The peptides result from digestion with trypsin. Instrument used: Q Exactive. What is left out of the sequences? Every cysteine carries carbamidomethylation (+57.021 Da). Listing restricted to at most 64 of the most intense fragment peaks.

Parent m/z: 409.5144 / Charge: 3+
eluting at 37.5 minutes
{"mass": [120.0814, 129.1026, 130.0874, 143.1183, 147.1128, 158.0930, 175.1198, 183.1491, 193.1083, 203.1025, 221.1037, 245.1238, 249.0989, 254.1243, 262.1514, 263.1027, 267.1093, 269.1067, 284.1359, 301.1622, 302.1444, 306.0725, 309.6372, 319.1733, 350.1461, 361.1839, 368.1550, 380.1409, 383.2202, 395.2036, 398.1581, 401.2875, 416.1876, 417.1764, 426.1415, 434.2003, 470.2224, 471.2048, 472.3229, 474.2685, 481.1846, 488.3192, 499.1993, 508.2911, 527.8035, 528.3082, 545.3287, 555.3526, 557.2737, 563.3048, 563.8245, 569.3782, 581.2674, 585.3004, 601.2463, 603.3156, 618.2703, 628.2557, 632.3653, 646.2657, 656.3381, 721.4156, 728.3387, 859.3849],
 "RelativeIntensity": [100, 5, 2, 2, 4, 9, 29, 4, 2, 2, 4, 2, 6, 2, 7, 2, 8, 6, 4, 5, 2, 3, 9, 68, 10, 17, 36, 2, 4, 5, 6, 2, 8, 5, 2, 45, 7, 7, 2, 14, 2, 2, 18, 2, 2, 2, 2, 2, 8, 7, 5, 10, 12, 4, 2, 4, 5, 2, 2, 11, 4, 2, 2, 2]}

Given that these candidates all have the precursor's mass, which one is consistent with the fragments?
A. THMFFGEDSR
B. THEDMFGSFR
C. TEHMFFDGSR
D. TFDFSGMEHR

C
The counts of b and y ions that match are 2 for A, 3 for B, 10 for C and 1 for D.

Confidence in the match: 99%
Peak labels: y1 (175.1198), y2 (262.1514), y3 (319.1733), y4 (434.2003), y5 (581.2674), y6 (728.3387), y7 (859.3849), b3 (368.1550), b4 (499.1993), b5 (646.2657), y1-NH3 (158.0930), y2-NH3 (245.1238), y3-H2O (301.1622), y3-NH3 (302.1444), y4-H2O (416.1876), y4-NH3 (417.1764), b3-H2O (350.1461), b4-H2O (481.1846), b5-H2O (628.2557), a2 (203.1025), a4 (471.2048), a5 (618.2703), int(EH-H2O) (249.0989), int(FD) (263.1027), int(EH) (267.1093), int(HM) (269.1067), immonium F (120.0814)
Probable second peptide in the scan: HSLGLSSDVAIK/3 at m/z 409.56, with y1 (147.1128), b4 (395.2036), b5 (508.2911), y5 (545.3287), y6 (632.3653)